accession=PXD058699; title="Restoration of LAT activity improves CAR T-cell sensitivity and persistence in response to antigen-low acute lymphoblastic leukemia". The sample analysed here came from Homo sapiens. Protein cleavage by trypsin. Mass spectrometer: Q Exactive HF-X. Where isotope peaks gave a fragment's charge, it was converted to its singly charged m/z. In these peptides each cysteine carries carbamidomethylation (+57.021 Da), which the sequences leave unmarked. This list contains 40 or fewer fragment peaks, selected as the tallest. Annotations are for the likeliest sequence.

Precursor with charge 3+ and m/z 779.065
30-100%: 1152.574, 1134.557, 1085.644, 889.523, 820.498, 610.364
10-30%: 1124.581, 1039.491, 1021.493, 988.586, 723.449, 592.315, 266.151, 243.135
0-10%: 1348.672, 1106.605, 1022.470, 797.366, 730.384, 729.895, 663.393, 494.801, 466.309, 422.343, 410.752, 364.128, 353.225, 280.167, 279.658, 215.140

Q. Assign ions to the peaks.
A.
* 353.225 = y3
* 466.309 = y4
* 610.364 = y6
* 723.449 = y7
* 820.498 = y8
* 410.752 = y8++
* 592.315 = y11++
* 243.135 = b2
* 1039.491 = b9
* 1152.574 = b10
* 889.523 = y9-H3PO4
* 988.586 = y10-H3PO4
* 494.801 = y10-H3PO4++
* 1085.644 = y11-H3PO4
* 1134.557 = b10-H2O
* 215.140 = a2
* 1124.581 = a10
* 364.128 = internal PVS[+79.9663]

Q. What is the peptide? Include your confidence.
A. LELGLHECSLPVS[+79.9663]PLGSIATR[+6.0201] (99%)

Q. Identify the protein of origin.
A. Isoform 2 of Centrosomal protein of 63 kDa (CEP63, Q96MT8-2), residues 483 to 503 (not unique: other genes encoding it, 1).

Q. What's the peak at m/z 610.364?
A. That's y6 at m/z 610.364, in other words the last 6 residues (GSIATR), charge 1+.

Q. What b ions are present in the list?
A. b2, b9 and b10.

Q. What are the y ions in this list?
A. y3, y4, y6, y7, y8 and y11.